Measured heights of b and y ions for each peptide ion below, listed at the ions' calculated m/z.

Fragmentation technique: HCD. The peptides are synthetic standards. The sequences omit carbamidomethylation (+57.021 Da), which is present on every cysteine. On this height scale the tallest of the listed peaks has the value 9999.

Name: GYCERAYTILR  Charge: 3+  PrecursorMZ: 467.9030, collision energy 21
175.119 69 y1+
201.147 26 y3++
221.092 607 b2+
251.671 84 y4++
288.203 183 y2+
333.203 84 y5++
333.637 72 b5++
369.155 132 b6++
381.123 192 b3+
401.287 362 y3+
446.772 223 y7++
450.687 121 b7++
501.211 69 b8++
502.335 746 y4+
511.293 1482 y8++
591.308 9999 y9++
665.398 201 y5+
666.266 56 b5+
672.840 38 y10++
736.435 100 y6+
737.304 235 b6+
900.367 93 b7+
1001.415 24 b8+

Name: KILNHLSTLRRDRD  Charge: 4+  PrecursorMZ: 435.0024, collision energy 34
134.045 606 y1+
242.186 347 b2+
290.146 2822 y2+
303.690 1489 b5++
355.270 141 b3+
359.191 113 y5++
360.232 124 b6++
377.879 1793 y9+++
403.748 107 b7++
405.173 998 y3+
415.733 306 y6++
423.565 3952 y10+++
461.580 4201 y11+++
466.257 547 y7++
469.313 521 b4+
499.274 9999 y12+++
509.773 6362 y8++
536.969 7353 y13+++
566.315 3496 y9++
606.372 1935 b5+
634.845 2556 y10++
691.866 2262 y11++
748.408 608 y12++

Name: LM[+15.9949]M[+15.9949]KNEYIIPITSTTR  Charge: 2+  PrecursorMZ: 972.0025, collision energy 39
175.119 2019 y1+
261.127 2165 b2+
276.167 466 y2+
377.214 395 y3+
408.162 579 b3+
464.246 1005 y4+
565.294 1481 y5+
678.378 513 y6+
740.383 220 b12++
775.431 9999 y7+
888.515 4004 y8+
1001.599 3120 y9+
1164.662 3457 y10+
1293.705 2257 y11+
1407.748 2934 y12+
1535.843 642 y13+

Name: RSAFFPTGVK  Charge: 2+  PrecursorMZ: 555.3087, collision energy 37
147.113 6161 y1+
244.140 74 b2+
246.181 1511 y2+
303.203 2346 y3+
305.161 340 b5++
315.178 298 b3+
353.687 405 b6++
404.250 610 y4+
432.722 113 b8++
462.246 2912 b4+
501.303 1885 y5+
609.314 9999 b5+
648.372 320 y6+
706.367 217 b6+
795.440 121 y7+
807.415 1310 b7+
864.436 8241 b8+
866.477 220 y8+
953.509 514 y9+
963.505 1866 b9+

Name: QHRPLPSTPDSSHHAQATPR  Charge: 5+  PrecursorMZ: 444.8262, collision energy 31
175.119 2990 y1+
272.172 7319 y2+
316.685 1743 b5++
364.516 1136 y10+++
365.211 641 b6++
373.219 2893 y3+
390.709 9999 y7++
406.207 638 b11+++
408.727 1236 b7++
422.226 572 b3+
435.209 4785 y12+++
444.257 5522 y4+
459.239 4602 y8++
459.251 4602 b8++
502.755 2223 y9++
546.271 9032 y10++
572.315 4121 y5+
603.784 7001 y11++
632.363 2406 b5+
643.352 9125 y6+
652.311 7641 y12++
702.834 722 y13++
746.350 586 y14++
780.411 8002 y7+
917.470 731 y8+

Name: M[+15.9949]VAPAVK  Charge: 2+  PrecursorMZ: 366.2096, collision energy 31
147.113 9765 y1+
207.639 1665 y4++
246.181 5522 y2+
247.111 2861 b2+
317.218 1359 y3+
318.148 2981 b3+
414.271 9999 y4+
485.308 6679 y5+
584.377 1279 y6+

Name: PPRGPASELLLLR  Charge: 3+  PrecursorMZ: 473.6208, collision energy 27
175.119 776 y1+
201.147 77 y3++
204.621 91 b4++
253.148 77 b5++
257.689 389 y4++
288.203 1311 y2+
288.666 796 b6++
314.231 350 y5++
332.182 983 b7++
351.214 90 b3+
378.753 54 y6++
396.704 5322 b8++
401.287 4760 y3+
408.235 93 b4+
422.269 52 y7++
453.246 3986 b9++
506.314 40 y9++
509.788 1479 b10++
514.371 6220 y4+
566.330 489 b11++
576.325 884 b6+
612.875 226 y11++
627.455 3139 y5+
661.401 9999 y12++
663.357 321 b7+
756.498 691 y6+
792.400 2436 b8+
843.530 503 y7+
905.484 1030 b9+
914.567 124 y8+
1018.568 175 b10+
1068.641 52 y10+

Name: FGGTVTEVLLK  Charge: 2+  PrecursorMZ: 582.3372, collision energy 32
147.113 2068 y1+
205.097 6581 b2+
260.197 2276 y2+
262.119 2844 b3+
363.166 1450 b4+
373.281 2680 y3+
401.258 224 y7++
472.349 2033 y4+
563.282 91 b6+
601.392 1815 y5+
692.325 107 b7+
702.440 9999 y6+
791.393 187 b8+
801.508 5678 y7+
902.556 1687 y8+
904.477 77 b9+
959.577 5087 y9+
1016.599 7465 y10+